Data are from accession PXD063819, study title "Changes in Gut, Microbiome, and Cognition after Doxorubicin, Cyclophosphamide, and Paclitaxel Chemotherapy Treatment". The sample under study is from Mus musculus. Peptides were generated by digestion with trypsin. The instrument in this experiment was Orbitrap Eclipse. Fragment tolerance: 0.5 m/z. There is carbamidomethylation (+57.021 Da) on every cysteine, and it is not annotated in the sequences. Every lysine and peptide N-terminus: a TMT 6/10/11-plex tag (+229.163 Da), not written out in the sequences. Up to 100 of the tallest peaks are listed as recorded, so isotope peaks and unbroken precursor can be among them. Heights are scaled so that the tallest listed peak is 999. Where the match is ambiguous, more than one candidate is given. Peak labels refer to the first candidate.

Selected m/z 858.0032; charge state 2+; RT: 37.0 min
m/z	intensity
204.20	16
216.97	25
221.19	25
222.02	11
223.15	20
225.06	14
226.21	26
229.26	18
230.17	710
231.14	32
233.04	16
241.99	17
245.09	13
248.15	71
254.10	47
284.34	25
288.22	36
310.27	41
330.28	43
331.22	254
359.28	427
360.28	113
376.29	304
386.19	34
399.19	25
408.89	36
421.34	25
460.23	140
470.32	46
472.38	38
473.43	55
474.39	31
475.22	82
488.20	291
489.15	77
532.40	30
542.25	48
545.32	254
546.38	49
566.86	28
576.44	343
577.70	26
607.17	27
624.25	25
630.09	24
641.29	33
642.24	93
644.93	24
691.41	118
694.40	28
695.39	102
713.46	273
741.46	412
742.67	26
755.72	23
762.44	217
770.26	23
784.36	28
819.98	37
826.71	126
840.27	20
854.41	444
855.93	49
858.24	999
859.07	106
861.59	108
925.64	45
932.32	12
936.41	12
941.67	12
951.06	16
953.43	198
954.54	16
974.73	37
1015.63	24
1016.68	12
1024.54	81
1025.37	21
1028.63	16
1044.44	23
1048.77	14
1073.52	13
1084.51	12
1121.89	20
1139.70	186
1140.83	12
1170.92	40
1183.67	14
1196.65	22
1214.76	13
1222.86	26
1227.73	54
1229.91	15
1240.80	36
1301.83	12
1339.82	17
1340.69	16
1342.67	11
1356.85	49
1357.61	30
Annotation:
  376.29 y1 +K
  475.22 y2 +V
  576.44 y3 +T
  691.41 y4 +D
  762.44 y5 +A
  861.59 y6 +V
  974.73 y7 +L
  1227.73 y10 +GPV
  1356.85 y11 +E
  359.28 b1 +E
  488.20 b2 +E
  545.32 b3 +G
  642.24 b4 +P
  741.46 b5 +V
  854.41 b6 +L
  953.43 b7 +V
  1024.54 b8 +A
  1139.70 b9 +D
  1240.80 b10 +T
  470.32 b2-18
  624.25 b4-18
  331.22 a1
  460.23 a2
  713.46 a5
  360.28 b1 iso1
  489.15 b2 iso1
  546.38 b3 iso1
  954.54 b7 iso1
  1025.37 b8 iso1
  1140.83 b9 iso1
ID: EEGPVLVADTVK - high
Modified residues: only the fixed ones
Molecular formula: C71[13C]8H133N15[15N]2O24
Calculated mass: 1713.9918 Da
Mass error: +0.0 ppm
Share of listed intensity explained: 56%
Cleavages seen: 11 of 11
Source protein: Unconventional myosin-Ia (Myo1a, O88329)
Location: 889-900
Organism: Mus musculus